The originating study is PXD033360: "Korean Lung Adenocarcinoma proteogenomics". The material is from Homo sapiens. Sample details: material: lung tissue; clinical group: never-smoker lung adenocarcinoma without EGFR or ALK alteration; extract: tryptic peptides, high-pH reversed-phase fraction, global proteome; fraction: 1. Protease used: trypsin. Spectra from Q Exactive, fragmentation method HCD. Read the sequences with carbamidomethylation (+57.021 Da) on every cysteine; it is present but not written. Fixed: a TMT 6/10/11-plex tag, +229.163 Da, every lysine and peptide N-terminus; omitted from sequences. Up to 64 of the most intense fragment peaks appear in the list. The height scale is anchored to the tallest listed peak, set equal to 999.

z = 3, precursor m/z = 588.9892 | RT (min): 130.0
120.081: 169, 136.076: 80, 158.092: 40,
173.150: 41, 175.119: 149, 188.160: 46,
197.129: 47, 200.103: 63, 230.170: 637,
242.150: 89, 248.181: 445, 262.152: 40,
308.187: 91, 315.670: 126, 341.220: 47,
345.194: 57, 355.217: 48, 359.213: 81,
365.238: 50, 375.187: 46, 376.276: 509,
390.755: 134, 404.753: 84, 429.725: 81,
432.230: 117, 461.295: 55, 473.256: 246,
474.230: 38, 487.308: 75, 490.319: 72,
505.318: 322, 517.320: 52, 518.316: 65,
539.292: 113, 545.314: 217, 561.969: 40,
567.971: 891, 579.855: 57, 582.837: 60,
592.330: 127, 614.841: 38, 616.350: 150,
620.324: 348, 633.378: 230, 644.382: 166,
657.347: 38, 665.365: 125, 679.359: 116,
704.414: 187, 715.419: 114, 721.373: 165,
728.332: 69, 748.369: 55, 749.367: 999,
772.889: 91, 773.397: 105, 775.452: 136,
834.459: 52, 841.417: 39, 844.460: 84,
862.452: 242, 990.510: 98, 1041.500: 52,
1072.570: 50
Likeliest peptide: ENFELQAAQEK
Match confidence: 0.99
Theoretical neutral mass: 1763.9460 Da
Precursor mass error: -0.1 ppm
Explained intensity: 53%
Cleavages seen: 10 of 10
Protein: Ankyrin repeat domain-containing protein 17 (ANKRD17, O75179)
Location: 1508-1518
Species: Homo sapiens
Precursor neutral mass: 1763.946 Da
Peak annotations: 376.276 y1 | 505.318 y2 | 633.378 y3 | 704.414 y4 | 775.452 y5 | 359.213 b1 | 473.256 b2 | 620.324 b3 | 749.367 b4 | 862.452 b5 | 990.510 b6 | 487.308 y2-H2O | 616.350 y3-NH3 | 308.187 y3-H2O++ | 592.330 a3 | 721.373 a4 | 834.459 a5 | 200.103 int. QA | 242.150 int. LQ | 120.081 F immonium | 230.170 intact tag